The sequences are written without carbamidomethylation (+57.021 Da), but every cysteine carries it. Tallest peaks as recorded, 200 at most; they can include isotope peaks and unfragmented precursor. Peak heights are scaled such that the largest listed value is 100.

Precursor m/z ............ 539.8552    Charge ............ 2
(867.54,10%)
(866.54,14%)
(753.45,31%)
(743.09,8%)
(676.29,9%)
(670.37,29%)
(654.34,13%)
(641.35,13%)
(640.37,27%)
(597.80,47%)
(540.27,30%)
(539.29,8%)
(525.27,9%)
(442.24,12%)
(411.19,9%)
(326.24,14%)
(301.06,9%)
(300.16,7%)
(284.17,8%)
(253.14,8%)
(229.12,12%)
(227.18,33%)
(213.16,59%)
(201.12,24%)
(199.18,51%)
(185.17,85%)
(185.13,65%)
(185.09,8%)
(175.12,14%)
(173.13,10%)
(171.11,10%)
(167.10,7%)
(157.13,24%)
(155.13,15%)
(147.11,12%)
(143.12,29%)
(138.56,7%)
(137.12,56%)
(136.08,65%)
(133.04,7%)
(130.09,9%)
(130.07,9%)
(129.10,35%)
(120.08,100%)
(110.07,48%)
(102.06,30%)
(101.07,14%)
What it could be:
  VLILVVSAEK(+8) [99%]
Modified residues: a heavy SILAC label on K10
Formula: C44[13C]6H91N9[15N]2O14
Precursor error: +6.4 ppm
Matched intensity: 31%
Bonds covered: 6 of 9
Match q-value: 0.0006
Protein: Diphosphomevalonate decarboxylase (MVD, P53602)
Residues whose order the peaks leave open: V1-L2, S7-A8
Assigned peaks: y1 (155.13), y2 (284.17), y4 (442.24), y6 (640.37), y7 (753.45), y8 (866.54), b2 (213.16), b3 (326.24), y1-H2O (137.12), a2 (185.17), imm(E) (102.06), y8+i (867.54)

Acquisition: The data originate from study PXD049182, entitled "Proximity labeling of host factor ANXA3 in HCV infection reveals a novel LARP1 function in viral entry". The sample: organism: Homo sapiens; hepatitis C virus; strain: Huh7.5; material: cell lysate streptavidin pull-down; extract: biotinylated proteins, streptavidin enrichment, in-gel trypsin digest. The peptides result from digestion with trypsin. Fragmentation was carried out by HCD, with Q Exactive as the instrument.